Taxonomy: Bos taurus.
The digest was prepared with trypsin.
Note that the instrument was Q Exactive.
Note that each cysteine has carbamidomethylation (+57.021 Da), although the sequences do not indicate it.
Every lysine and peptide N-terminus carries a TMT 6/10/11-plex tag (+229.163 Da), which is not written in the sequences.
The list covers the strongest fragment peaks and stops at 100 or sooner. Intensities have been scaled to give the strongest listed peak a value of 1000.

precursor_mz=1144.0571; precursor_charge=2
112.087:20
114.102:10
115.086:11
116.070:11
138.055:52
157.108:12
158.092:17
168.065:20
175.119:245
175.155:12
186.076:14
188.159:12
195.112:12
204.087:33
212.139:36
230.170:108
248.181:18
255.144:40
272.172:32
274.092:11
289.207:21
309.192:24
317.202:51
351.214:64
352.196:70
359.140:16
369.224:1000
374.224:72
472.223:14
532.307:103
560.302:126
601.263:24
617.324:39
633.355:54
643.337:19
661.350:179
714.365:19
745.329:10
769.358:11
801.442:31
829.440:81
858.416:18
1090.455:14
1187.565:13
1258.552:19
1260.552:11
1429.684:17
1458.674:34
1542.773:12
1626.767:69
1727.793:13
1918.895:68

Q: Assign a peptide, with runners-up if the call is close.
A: SGWTPAPTCIEITCDPPR (confident, 99%)

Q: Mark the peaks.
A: 112.087: immonium R-NH3, 157.108: y1-H2O, 158.092: y1-NH3, 175.119: y1, 195.112: PP internal, 230.170: tag ion, 255.144: y2-NH3, 272.172: y2, 289.207: a1, 317.202: b1, 351.214: y3-H2O, 352.196: y3-NH3, 359.140: PTC internal, 369.224: y3, 374.224: b2, 472.223: PTCI internal, 532.307: a3, 560.302: b3, 601.263: PTCIE internal, 633.355: a4, 643.337: b4-H2O, 661.350: b4, 745.329: y6, 801.442: a6, 829.440: b6, 858.416: y7, 1187.565: b9, 1429.684: b11, 1458.674: y12, 1542.773: b12, 1626.767: y14, 1727.793: y15, 1918.895: b15